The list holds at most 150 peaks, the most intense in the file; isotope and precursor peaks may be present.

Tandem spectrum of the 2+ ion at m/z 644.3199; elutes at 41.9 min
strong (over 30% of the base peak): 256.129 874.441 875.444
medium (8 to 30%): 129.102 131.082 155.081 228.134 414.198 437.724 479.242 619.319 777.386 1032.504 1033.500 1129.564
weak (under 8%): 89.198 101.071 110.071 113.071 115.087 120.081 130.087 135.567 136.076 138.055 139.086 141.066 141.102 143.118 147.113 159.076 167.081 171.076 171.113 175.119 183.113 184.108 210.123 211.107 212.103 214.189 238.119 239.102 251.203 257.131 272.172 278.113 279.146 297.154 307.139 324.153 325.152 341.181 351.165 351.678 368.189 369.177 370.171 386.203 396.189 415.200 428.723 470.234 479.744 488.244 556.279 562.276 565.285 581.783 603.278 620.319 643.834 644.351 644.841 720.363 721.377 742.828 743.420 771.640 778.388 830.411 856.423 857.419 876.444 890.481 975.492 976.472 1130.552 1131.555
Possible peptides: {"[Carbamidomethyl]-TPGTPGTPSYPR": "80%"}
Measured neutral mass: 1286.625 Da
Assignments:
175.119,y1
272.172,y2
619.319,y5
720.363,y6
777.386,y7
874.441,y8
437.724,y8^2
975.492,y9
488.244,y9^2
1032.504,y10
1129.564,y11
565.285,y11^2
159.076,b1
256.129,b2
414.198,b4
351.678,y6-H2O^2
856.423,y8-H2O
428.723,y8-H2O^2
479.242,y9-H2O^2
556.279,y11-H2O^2
238.119,b2-H2O
396.189,b4-H2O
131.082,a1
228.134,a2
386.203,a4
155.081,internal PG
603.278,internal PGTPSY
136.076,imm(Y)
257.131,b2 M+1
415.200,b4 M+1
479.744,y9-H2O^2 M+1
620.319,y5 M+1
778.388,y7 M+1
857.419,y8-H2O M+1
875.444,y8 M+1
876.444,y8 M+2
1033.500,y10 M+1

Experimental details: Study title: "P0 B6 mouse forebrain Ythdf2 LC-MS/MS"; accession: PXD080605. Organism: Mus musculus. Sample conditions: strain: C57BL/6; material: forebrain; time: postnatal day 0; genotype: Mettl14 conditional knockout (Nestin-Cre); treatment: Ythdf2 antibody pull-down; extract: co-immunoprecipitation, in-gel digest. The protease used was trypsin. Fragment spectra were generated by HCD and measured on Q Exactive Plus.